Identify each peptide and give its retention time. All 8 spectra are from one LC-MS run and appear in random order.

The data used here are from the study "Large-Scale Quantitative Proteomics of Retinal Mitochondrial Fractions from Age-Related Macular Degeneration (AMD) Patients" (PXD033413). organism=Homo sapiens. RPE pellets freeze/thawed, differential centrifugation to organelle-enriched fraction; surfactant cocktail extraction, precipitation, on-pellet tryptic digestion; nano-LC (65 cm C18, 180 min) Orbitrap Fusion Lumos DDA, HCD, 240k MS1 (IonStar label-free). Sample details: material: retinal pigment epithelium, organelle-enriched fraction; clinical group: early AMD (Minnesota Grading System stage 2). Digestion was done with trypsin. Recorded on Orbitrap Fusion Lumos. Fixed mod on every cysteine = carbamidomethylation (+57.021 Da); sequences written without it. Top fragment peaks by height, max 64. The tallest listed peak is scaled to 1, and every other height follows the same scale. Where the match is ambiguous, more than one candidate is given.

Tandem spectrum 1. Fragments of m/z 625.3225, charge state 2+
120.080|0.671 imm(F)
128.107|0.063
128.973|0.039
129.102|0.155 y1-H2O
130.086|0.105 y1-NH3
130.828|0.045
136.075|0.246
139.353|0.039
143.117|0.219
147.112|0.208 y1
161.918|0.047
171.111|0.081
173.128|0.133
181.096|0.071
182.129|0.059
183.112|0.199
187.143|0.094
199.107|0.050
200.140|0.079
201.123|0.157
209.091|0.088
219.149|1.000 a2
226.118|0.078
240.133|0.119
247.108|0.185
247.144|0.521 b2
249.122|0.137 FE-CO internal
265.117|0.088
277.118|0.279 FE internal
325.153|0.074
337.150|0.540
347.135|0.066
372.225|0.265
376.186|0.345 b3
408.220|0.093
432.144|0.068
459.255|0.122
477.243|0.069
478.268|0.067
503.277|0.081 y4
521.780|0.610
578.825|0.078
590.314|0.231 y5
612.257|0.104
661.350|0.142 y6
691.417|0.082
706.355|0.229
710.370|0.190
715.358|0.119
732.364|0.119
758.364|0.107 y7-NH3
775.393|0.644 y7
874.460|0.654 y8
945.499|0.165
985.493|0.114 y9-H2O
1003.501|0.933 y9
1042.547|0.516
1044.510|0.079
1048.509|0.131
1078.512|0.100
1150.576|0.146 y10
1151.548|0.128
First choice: VFEVNASNLEK (confidence 99%)
RT (min): 55.7

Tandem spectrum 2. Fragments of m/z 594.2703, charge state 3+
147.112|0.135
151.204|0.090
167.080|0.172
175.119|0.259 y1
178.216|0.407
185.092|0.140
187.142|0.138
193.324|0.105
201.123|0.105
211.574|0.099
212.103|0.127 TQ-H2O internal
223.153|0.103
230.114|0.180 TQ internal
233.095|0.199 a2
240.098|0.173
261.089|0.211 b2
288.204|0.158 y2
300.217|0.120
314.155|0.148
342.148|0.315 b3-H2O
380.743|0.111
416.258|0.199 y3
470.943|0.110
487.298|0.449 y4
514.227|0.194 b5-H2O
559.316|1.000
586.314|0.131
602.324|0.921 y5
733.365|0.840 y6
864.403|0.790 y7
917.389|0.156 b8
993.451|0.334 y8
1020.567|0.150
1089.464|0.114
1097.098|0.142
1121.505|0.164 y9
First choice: EMVATQQEMMDAQLR (confidence 99%)
RT (min): 65.3

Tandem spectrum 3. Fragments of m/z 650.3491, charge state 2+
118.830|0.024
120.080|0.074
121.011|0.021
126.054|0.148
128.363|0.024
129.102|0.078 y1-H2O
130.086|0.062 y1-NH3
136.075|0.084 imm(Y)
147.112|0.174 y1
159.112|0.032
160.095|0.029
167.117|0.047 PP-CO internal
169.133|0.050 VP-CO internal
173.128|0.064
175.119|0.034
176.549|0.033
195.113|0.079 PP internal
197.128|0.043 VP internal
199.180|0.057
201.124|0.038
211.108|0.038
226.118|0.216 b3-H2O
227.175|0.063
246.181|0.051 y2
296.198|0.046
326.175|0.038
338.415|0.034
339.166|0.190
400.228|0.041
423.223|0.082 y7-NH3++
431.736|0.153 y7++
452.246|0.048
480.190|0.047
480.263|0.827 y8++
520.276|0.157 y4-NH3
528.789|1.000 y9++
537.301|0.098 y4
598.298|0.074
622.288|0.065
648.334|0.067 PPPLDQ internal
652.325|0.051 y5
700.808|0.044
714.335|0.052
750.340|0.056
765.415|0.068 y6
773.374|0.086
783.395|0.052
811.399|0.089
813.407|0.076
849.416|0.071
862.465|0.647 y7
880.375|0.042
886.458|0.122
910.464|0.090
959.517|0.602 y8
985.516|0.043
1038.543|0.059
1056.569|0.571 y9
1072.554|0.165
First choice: GSVPPPLDQYVK (confidence 99%)
RT (min): 76.1

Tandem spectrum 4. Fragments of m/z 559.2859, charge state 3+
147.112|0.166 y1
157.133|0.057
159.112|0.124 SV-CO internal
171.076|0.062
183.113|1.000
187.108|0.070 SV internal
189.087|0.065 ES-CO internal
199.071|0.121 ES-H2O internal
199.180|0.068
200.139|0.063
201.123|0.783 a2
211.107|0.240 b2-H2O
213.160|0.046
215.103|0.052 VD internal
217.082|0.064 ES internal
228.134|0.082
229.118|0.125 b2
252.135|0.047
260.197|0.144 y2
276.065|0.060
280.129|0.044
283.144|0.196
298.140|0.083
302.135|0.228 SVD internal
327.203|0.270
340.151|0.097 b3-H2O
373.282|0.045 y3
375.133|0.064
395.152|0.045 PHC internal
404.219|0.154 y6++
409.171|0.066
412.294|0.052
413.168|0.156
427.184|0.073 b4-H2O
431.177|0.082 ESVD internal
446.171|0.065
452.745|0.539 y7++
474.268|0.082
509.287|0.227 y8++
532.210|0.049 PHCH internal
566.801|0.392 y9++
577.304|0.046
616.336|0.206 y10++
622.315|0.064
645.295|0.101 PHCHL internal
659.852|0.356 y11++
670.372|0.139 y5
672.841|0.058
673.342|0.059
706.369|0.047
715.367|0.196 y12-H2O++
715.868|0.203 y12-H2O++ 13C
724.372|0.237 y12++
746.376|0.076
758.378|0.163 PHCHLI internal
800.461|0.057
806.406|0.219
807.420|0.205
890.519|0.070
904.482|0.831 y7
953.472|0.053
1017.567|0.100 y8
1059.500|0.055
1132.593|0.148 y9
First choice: EVESVDLPHCHLIK (confidence 99%)
RT (min): 47.8

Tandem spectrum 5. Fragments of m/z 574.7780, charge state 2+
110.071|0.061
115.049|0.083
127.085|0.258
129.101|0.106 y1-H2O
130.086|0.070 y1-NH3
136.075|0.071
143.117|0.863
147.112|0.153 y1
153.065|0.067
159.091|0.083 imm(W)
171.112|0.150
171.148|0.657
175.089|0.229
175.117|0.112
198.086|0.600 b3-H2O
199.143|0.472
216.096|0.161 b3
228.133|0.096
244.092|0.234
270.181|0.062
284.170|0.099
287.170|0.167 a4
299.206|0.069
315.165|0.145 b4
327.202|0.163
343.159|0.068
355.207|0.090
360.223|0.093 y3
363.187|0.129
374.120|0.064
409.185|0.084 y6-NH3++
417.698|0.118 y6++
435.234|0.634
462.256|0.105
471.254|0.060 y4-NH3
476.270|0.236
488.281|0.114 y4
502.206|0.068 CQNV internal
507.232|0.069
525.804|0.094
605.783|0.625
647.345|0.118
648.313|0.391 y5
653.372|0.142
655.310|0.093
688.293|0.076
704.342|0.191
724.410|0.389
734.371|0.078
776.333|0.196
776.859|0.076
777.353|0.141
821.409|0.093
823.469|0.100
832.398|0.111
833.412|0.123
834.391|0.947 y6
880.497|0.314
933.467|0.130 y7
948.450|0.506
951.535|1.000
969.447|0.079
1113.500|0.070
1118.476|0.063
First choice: GSAVWCQNVK (confidence 99%)
Looks chimeric with: VVAGVANALAHK/2 at m/z 575.34, with 199.143 = b2, 270.181 = b3, 284.170 = y2, 327.202 = b4, 355.207 = y3, 653.372 = y6, 724.410 = y7, 880.497 = y9, 951.535 = y10
RT (min): 34.5

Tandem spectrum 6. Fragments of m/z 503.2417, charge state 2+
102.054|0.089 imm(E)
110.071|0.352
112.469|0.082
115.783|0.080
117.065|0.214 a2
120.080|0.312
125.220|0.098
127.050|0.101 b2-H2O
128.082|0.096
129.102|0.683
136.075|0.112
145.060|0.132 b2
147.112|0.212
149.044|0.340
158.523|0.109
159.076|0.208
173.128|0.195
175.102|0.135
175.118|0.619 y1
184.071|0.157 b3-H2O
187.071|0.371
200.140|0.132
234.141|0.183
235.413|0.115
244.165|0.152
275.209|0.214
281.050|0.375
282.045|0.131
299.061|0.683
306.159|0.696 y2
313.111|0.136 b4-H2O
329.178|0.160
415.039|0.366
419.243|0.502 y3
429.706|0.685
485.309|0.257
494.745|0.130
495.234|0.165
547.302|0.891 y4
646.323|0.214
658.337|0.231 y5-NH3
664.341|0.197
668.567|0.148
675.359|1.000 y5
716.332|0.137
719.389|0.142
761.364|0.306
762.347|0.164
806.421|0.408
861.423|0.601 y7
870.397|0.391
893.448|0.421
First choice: GSGEQQIMR (confidence 99%)
RT (min): 24.5

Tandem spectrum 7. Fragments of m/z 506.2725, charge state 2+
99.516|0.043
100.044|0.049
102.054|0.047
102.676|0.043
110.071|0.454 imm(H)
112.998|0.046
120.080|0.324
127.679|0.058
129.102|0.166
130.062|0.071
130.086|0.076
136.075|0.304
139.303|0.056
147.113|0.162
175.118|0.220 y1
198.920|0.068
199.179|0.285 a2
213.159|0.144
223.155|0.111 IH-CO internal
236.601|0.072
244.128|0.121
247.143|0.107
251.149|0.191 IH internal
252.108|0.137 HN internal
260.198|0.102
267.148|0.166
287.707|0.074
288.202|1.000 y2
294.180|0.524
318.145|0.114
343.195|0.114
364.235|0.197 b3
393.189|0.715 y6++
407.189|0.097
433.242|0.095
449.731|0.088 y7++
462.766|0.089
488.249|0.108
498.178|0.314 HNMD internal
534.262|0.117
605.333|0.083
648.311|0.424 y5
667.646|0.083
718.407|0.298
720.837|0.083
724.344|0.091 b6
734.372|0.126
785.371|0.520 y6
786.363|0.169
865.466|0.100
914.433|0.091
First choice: LIHNMDLR (confidence 99%)
RT (min): 32.6

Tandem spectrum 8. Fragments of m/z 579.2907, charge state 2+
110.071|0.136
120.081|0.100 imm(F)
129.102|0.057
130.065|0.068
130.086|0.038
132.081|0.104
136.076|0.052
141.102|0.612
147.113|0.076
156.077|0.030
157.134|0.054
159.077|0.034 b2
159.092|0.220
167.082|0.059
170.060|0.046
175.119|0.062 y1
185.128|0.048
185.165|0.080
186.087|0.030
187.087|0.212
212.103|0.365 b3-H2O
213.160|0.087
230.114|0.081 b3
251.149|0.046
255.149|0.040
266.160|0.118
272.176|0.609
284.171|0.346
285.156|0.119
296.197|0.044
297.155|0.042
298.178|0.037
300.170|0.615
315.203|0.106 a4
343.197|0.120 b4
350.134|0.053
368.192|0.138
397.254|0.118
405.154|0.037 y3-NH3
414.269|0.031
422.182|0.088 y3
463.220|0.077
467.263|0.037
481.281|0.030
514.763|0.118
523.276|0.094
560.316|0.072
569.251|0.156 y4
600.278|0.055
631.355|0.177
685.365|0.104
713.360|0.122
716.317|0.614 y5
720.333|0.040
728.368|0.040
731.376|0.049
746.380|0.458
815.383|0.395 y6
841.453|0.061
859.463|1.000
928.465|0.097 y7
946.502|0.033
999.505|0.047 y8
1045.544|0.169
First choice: ASALVFFSCR (confidence 99%)
Looks chimeric with: LWLDAYLHK/2 at m/z 579.82, with 147.113 = y1, 284.171 = y2, 300.170 = b2, 397.254 = y3, 560.316 = y4, 631.355 = y5, 746.380 = y6, 859.463 = y7, 1045.544 = y8
RT (min): 88.8